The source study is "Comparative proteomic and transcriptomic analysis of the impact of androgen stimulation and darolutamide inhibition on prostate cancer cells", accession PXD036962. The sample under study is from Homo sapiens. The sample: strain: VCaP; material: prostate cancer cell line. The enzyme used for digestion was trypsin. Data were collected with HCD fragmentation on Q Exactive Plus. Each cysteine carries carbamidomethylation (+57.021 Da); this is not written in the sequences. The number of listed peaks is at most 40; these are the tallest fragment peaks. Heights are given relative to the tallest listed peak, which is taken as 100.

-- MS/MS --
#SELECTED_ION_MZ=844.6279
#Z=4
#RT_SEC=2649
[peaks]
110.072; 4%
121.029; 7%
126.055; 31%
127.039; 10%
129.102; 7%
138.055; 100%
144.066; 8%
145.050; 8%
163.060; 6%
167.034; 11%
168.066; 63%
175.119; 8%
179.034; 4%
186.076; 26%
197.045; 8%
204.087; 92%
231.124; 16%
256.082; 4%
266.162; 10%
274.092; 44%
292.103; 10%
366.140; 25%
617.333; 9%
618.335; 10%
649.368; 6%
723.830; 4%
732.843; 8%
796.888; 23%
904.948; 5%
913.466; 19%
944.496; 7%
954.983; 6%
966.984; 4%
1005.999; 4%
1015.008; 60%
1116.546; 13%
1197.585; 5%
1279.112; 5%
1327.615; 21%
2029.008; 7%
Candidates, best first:
  FLN[Glycan:HexNAc3Hex4NeuAc1]ESYKHEQVYIR selected as M+1: fairly confident
Molecular formula: C143H220N26O67 | Theoretical neutral mass: 3373.4607 Da | Share of listed intensity explained: 71% | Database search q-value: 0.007 | Source protein: Prostatic acid phosphatase (ACP3, P15309) | Measured neutral mass: 3374.482 Da (M+1 peak) | Stretches of unproven order: F1-S5, Y6-K7, H8-I13
Assignments:
| m/z | ion |
|---|---|
| 138.055 | ox HexNAc fragment |
| 204.087 | ox HexNAc |
| 168.066 | ox HexNAc-2H2O |
| 1015.008 | Y1^2+ |
| 274.092 | ox NeuAc-H2O |
| 186.076 | ox HexNAc-H2O |
| 366.140 | ox HexHexNAc |
| 913.466 | Y0^2+ |
| 1116.546 | Y2^2+ |
| 266.162 | internal KH |
| 292.103 | ox NeuAc |
| 618.335 | y9^2+ |
| 144.066 | ox HexNAc fragment |
| 175.119 | y1 |
| 944.496 | y7 |
| 2029.008 | Y1 |
| 1197.585 | Y3^2+ |
| 110.072 | imm(H) |